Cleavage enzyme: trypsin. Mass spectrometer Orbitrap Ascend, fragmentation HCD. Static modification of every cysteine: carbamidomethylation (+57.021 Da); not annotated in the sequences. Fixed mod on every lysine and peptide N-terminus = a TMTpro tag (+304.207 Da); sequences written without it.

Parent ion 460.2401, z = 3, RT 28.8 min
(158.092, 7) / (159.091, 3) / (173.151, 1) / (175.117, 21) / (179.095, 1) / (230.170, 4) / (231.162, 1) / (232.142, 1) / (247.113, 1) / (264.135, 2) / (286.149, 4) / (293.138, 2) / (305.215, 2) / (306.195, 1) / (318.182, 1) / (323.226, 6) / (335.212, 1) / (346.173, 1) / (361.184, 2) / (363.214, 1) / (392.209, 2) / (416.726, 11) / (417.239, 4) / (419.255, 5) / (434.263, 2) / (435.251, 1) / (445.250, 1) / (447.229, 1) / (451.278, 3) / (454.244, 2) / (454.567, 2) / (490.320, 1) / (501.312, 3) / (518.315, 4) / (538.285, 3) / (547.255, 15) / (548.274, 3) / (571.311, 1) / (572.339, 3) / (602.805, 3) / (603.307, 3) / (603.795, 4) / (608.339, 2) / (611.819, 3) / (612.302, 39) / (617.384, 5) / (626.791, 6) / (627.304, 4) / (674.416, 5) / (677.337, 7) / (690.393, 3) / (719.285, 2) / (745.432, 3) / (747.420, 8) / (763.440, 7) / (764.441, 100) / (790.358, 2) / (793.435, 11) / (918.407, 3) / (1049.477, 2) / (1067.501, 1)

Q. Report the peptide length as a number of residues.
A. The peptide has 10 residues.

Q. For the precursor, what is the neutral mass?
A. Subtract 1.00728 from the m/z and multiply the result by 3: 1377.698 Da.

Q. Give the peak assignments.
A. y1 +R (175.117), y3 +GE (361.184), y9 (918.407), b1 2+ +R (231.162), b8 2+ (538.285), b9 2+ +E (602.805), y1-NH3 (158.092), y2-H2O (286.149), b2-NH3 (501.312), precursor-H2O 3+ (454.244), precursor-NH3 3+ (454.567), imm W (159.091), intact tag (305.215), b9 2+ 13C (603.307)

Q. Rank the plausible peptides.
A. RGAAGDWGER - 99%

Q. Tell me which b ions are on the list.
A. b1, b8 and b9.

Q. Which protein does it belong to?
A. Nucleolar and coiled-body phosphoprotein 1 (NOLC1, Q14978, Homo sapiens), residues 648 to 657; number of other genes with the same peptide: 1.